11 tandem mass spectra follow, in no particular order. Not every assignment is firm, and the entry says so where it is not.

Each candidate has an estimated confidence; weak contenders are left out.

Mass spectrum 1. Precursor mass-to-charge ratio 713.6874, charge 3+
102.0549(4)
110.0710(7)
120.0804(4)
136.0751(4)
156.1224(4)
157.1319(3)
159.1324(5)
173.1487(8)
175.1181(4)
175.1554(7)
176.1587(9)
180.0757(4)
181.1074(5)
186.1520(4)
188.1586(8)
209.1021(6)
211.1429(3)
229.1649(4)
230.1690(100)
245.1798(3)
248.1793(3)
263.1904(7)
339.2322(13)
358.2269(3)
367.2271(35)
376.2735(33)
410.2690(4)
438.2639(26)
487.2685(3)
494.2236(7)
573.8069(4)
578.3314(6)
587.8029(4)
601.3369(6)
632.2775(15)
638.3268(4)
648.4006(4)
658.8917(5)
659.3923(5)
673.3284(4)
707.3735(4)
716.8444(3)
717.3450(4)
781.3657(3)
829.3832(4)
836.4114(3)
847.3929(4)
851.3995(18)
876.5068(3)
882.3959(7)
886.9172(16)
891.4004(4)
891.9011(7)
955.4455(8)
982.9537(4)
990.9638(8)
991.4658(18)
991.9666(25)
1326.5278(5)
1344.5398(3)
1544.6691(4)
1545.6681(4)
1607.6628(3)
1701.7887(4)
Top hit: [+229.1629]-HAPLVEFEEEESDK[+229.1629], carrying a sodium ion in place of a proton (+21.982 Da) at an undetermined site [90%]
What each peak is:
376.2735	y1
578.3314	y3
707.3735	y4
836.4114	y5
632.2775	y8^2+
1701.7887	y12
851.3995	y12^2+
886.9172	y13^2+
367.2271	b1
438.2639	b2
648.4006	b4
876.5068	b6
587.8029	b8^2+
716.8444	b10^2+
781.3657	b11^2+
882.3959	b13^2+
339.2322	a1
410.2690	a2
102.0549	imm E
110.0710	imm H
120.0804	imm F
230.1690	tag ion
717.3450	b10^2+ M+1

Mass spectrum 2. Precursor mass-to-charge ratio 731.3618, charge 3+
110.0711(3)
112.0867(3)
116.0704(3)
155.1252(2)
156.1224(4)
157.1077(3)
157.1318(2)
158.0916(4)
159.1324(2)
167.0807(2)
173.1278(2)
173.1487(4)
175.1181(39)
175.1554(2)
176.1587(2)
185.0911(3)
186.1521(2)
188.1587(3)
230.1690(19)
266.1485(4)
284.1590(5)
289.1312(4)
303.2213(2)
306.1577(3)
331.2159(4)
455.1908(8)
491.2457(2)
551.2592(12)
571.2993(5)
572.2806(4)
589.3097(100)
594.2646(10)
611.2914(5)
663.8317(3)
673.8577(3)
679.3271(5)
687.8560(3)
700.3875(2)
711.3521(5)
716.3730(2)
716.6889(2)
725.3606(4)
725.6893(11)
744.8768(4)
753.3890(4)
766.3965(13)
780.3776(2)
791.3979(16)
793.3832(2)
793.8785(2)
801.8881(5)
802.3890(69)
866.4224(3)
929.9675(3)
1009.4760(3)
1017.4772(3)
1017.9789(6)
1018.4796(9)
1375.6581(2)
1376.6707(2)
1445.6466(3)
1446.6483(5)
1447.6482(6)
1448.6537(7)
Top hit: not identified

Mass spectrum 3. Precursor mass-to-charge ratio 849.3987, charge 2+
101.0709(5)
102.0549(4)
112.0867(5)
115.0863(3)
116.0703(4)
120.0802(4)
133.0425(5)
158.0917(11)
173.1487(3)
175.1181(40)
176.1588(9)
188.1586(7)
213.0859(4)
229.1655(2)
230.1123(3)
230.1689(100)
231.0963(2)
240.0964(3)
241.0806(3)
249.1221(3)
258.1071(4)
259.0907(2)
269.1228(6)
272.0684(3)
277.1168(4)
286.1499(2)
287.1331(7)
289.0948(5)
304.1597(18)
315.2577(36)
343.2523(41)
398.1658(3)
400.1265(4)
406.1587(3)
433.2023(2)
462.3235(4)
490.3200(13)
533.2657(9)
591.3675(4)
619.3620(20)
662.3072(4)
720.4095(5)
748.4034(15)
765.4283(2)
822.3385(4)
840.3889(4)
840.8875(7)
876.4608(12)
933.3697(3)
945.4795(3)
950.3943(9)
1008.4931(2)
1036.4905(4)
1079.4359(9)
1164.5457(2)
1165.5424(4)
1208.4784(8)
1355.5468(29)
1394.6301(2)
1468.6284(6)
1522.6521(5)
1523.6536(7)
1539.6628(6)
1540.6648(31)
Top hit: [+229.1629]-IFEEQC[+57.0215]QTQ[+0.9840]ER [80%]; alternatively [+229.1629]-IFEEQC[+57.0215]Q[+0.9840]TQER [20%]
What each peak is under the best match:
175.1181	y1
304.1597	y2
433.2023	y3
662.3072	y5
822.3385	y6
950.3943	y7
1079.4359	y8
1208.4784	y9
1355.5468	y10
343.2523	b1
490.3200	b2
619.3620	b3
748.4034	b4
876.4608	b5
1036.4905	b6
1164.5457	b7
1394.6301	b9
158.0917	y1-NH3
286.1499	y2-H2O
287.1331	y2-NH3
933.3697	y7-NH3
315.2577	a1
462.3235	a2
591.3675	a3
720.4095	a4
1008.4931	a6
840.3889	parent-H2O^2+
840.8875	parent-NH3^2+
213.0859	int. TQ[+0.9840]-H2O
230.1123	int. QT
231.0963	int. TQ[+0.9840]
240.0964	int. EQ-H2O
241.0806	int. EE-H2O
249.1221	int. FE-CO
258.1071	int. EQ
259.0907	int. EE
277.1168	int. FE
289.0948	int. QC[+57.0215]
406.1587	int. FEE
101.0709	imm Q
102.0549	imm E
112.0867	imm R-NH3
120.0802	imm F
133.0425	imm C(cam)
230.1689	tag ion

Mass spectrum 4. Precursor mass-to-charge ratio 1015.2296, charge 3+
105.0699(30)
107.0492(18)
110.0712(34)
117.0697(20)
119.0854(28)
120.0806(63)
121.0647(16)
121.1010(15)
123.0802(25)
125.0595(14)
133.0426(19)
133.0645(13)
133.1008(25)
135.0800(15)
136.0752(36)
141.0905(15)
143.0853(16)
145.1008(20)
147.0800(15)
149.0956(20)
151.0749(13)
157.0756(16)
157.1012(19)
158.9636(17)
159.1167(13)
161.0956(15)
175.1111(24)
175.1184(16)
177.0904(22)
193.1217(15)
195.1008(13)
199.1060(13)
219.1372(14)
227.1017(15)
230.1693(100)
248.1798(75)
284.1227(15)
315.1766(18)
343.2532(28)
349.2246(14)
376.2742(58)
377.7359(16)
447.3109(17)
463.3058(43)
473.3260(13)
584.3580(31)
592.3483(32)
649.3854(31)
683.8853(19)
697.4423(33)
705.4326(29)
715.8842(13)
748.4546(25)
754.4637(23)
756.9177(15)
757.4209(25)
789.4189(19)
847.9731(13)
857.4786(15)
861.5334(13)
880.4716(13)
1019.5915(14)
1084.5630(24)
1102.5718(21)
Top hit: [+229.1629]-ELRPQLM[+15.9949]TSQFISVFSNLLESK[+229.1629] isolated at M+2 [50%]
What each peak is:
376.2742	y1
463.3058	y2
592.3483	y3
705.4326	y4
1019.5915	y7
880.4716	b13-NH3^2+
120.0806	imm F
230.1693	tag ion

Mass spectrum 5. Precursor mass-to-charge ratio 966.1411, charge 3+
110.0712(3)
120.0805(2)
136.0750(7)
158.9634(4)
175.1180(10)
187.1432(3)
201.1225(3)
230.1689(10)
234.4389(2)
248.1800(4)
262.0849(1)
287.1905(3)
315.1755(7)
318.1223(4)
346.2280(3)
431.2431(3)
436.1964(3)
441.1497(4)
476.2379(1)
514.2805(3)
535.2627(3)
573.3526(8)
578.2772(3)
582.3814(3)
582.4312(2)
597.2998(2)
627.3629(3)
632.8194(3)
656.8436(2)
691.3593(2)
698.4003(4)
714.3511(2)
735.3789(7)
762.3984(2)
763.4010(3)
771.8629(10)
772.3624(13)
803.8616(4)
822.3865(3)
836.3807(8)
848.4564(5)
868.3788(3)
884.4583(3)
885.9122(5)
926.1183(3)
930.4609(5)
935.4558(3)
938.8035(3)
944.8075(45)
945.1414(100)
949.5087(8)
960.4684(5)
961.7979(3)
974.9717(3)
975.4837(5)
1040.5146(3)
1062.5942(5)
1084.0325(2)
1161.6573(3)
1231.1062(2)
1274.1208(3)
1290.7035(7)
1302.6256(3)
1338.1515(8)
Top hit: [+229.1629]-GSGM[+15.9949]IAGESSLAYDEVITISLVTC[+57.0215]R and a sodium ion in place of a proton (+21.982 Da), position not fixed by the fragments [90%]
What each peak is:
175.1180	y1
436.1964	y3
535.2627	y4
735.3789	y6
848.4564	y7
949.5087	y8
1062.5942	y9
1161.6573	y10
1290.7035	y11
287.1905	b1
431.2431	b3
578.2772	b4
691.3593	b5
762.3984	b6
318.1223	y2-NH3
514.2805	b4-CH4SO
627.3629	b5-CH4SO
698.4003	b6-CH4SO
884.4583	b8-CH4SO
346.2280	a2
944.8075	parent-CH4SO^3+
960.4684	parent-NH3^3+
136.0750	imm Y
230.1689	tag ion
945.1414	parent-CH4SO^3+ M+1

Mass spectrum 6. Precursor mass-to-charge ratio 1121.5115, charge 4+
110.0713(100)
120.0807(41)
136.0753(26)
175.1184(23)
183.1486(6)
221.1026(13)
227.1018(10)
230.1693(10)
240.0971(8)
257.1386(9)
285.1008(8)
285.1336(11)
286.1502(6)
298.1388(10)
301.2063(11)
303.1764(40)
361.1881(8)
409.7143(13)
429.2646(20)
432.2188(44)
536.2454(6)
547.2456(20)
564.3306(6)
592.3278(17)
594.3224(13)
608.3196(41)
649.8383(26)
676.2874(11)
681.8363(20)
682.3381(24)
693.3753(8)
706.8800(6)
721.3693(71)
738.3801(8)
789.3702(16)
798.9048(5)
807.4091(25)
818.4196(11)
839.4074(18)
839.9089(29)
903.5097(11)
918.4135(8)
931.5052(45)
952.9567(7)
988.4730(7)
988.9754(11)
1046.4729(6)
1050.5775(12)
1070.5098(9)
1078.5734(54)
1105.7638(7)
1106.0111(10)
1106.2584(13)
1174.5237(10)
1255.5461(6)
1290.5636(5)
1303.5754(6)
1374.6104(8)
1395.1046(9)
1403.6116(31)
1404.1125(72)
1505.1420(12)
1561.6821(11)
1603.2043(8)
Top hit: unassigned

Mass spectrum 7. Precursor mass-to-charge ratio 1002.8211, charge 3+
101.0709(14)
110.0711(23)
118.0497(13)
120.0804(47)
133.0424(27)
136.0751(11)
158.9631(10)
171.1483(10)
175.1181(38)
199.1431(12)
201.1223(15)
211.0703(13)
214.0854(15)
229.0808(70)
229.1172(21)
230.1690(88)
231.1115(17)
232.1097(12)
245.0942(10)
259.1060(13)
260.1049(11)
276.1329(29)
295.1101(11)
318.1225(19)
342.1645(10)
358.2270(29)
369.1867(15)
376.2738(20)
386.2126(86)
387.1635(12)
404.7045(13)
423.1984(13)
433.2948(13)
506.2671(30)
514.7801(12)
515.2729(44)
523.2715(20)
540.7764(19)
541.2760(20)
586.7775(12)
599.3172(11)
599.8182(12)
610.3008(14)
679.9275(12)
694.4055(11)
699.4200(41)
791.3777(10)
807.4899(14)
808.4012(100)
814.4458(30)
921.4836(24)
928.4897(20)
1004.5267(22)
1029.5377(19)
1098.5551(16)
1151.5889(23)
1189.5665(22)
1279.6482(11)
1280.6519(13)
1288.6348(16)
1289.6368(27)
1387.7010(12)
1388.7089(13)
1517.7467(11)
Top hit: [+229.1629]-QLK[+100.0160]DNTC[+57.0215]VVEFQFM[+15.9949]LPTSHPNR [90%]
Cleavages seen: 14 of 21
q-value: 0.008
What each peak is:
175.1181	y1
386.2126	y3
523.2715	y4
610.3008	y5
808.4012	y7
404.7045	y7^2+
921.4836	y8
358.2270	b1
699.4200	b3
814.4458	b4
928.4897	b5
1029.5377	b6
515.2729	b6^2+
1189.5665	b7
1288.6348	b8
1387.7010	b9
369.1867	y3-NH3
791.3777	y7-NH3
1004.5267	y9-CH4SO
1151.5889	y10-CH4SO
1279.6482	y11-CH4SO
506.2671	b6-H2O^2+
586.7775	b7-NH3^2+
171.1483	int. VV-CO
199.1431	int. VV
201.1223	int. VE-CO
229.1172	int. VE
232.1097	int. C[+57.0215]V-CO
260.1049	int. C[+57.0215]V
276.1329	int. FQ
295.1101	int. FM[+15.9949]
423.1984	int. FQF
101.0709	imm Q
110.0711	imm H
120.0804	imm F
133.0424	imm C(cam)
230.1690	tag ion
1280.6519	y11-CH4SO M+1
1388.7089	b9 M+1

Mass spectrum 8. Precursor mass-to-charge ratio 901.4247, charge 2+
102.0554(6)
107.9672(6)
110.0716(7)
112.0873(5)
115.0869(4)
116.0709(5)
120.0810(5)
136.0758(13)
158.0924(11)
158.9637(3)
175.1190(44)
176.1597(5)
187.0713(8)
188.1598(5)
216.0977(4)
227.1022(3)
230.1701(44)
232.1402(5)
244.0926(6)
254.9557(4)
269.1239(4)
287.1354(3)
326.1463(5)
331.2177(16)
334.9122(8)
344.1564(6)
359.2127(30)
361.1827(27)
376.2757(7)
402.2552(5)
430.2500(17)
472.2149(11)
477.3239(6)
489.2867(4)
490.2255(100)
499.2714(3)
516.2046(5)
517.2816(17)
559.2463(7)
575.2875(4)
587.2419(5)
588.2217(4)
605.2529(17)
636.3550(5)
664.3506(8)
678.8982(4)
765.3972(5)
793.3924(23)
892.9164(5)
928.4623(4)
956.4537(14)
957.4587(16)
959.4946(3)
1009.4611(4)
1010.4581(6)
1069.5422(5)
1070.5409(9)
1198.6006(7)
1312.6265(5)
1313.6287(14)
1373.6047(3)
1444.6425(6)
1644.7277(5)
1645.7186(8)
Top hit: [+229.1629]-EASFEYLQN[+0.9840]EGER [99%]
Cleavages seen: 11 of 12
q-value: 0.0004
What each peak is:
175.1190	y1
361.1827	y3
490.2255	y4
605.2529	y5
1009.4611	y8
359.2127	b1
430.2500	b2
517.2816	b3
664.3506	b4
793.3924	b5
956.4537	b6
1069.5422	b7
1312.6265	b9
158.0924	y1-NH3
287.1354	y2-NH3
344.1564	y3-NH3
472.2149	y4-H2O
587.2419	y5-H2O
588.2217	y5-NH3
499.2714	b3-H2O
331.2177	a1
402.2552	a2
489.2867	a3
636.3550	a4
765.3972	a5
928.4623	a6
892.9164	parent-NH3^2+
187.0713	int. EG
216.0977	int. QN[+0.9840]-CO
244.0926	int. QN[+0.9840]
102.0554	imm E
112.0873	imm R-NH3
120.0810	imm F
136.0758	imm Y
230.1701	tag ion
957.4587	b6 M+1

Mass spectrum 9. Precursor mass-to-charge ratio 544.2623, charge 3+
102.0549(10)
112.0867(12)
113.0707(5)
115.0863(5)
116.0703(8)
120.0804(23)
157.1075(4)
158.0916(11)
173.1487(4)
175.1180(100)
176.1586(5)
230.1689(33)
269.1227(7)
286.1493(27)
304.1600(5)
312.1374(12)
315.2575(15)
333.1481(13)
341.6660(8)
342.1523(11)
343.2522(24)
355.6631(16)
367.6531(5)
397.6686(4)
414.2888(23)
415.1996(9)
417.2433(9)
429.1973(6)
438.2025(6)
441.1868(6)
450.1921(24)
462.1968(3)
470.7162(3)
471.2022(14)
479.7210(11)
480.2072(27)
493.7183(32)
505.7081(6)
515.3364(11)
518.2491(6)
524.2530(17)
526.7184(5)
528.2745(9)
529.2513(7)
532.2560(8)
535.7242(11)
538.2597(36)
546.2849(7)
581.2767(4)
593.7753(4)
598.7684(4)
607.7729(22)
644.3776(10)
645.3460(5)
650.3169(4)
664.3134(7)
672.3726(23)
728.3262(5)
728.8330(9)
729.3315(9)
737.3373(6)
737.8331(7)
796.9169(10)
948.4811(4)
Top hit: no reliable match

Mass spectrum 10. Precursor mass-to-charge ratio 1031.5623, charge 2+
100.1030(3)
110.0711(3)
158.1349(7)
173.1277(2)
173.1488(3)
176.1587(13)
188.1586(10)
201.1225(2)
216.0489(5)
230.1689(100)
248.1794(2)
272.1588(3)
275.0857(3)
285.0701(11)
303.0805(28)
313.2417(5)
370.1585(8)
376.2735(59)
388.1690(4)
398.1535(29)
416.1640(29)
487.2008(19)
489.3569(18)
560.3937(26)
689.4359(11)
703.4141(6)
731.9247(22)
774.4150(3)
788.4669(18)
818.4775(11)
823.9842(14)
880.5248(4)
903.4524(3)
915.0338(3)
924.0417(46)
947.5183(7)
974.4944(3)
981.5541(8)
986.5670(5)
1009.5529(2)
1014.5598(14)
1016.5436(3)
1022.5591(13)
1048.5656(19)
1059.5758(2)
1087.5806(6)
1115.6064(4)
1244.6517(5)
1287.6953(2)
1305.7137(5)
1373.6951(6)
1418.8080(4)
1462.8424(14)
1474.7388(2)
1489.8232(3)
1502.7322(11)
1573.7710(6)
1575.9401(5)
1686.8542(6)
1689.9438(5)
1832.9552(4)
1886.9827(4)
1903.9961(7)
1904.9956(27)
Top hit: [+229.1629]-DSLALGK[+100.0160]TEEEALK[+229.1629] [90%]
Cleavages seen: 7 of 13
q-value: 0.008
What each peak is:
376.2735	y1
489.3569	y2
560.3937	y3
689.4359	y4
818.4775	y5
947.5183	y6
1048.5656	y7
1014.5598	b7
1115.6064	b8
1244.6517	b9
1373.6951	b10
1502.7322	b11
1573.7710	b12
1686.8542	b13
986.5670	a7
1474.7388	a11
1022.5591	parent-H2O^2+
272.1588	int. SLA
230.1689	tag ion

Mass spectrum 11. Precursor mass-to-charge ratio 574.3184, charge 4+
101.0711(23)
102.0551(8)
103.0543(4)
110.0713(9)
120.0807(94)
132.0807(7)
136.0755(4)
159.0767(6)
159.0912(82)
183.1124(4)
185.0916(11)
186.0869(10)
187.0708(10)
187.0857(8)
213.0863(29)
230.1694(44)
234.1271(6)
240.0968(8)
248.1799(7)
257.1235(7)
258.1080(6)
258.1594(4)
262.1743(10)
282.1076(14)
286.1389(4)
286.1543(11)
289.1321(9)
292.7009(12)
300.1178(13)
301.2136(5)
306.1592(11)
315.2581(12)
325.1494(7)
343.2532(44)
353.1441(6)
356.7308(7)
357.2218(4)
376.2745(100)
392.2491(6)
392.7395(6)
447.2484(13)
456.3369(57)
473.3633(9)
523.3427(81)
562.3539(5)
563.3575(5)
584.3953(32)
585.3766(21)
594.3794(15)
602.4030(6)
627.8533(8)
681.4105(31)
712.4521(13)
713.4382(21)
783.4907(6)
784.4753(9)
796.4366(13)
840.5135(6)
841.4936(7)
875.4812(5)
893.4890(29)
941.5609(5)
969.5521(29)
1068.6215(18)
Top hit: [+229.1629]-IIQQAGQ[+0.9840]VWFPDSAFK[+229.1629] [60%]; alternatively [+229.1629]-IIQQ[+0.9840]AGQVWFPDSAFK[+229.1629] [30%]
What each peak is under the best match:
376.2745	y1
523.3427	y2
262.1743	y2^2+
594.3794	y3
681.4105	y4
796.4366	y5
893.4890	y6
447.2484	y6^2+
343.2532	b1
456.3369	b2
584.3953	b3
712.4521	b4
783.4907	b5
840.5135	b6
969.5521	b7
1068.6215	b8
875.4812	y6-H2O
315.2581	a1
941.5609	a7
159.0767	int. SA
185.0916	int. PD-CO
187.0708	int. GQ[+0.9840]
213.0863	int. PD
257.1235	int. QQ
258.1080	int. AGQ[+0.9840]
258.1594	int. VW-CO
282.1076	int. PDS-H2O
286.1389	int. GQ[+0.9840]V
286.1543	int. VW
300.1178	int. PDS
101.0711	imm Q
120.0807	imm F
159.0912	imm W
230.1694	tag ion

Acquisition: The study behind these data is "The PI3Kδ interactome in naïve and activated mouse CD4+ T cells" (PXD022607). Sample source (organism): Mus musculus. Recorded for this sample: material: CD4+ T cell blasts; extract: streptavidin affinity purification; mixed: p110δ-AviTag vs control pull-down, unstimulated vs TCR-stimulated. enzyme=trypsin. For these measurements the instrument was Q Exactive Plus and fragmentation was done by HCD.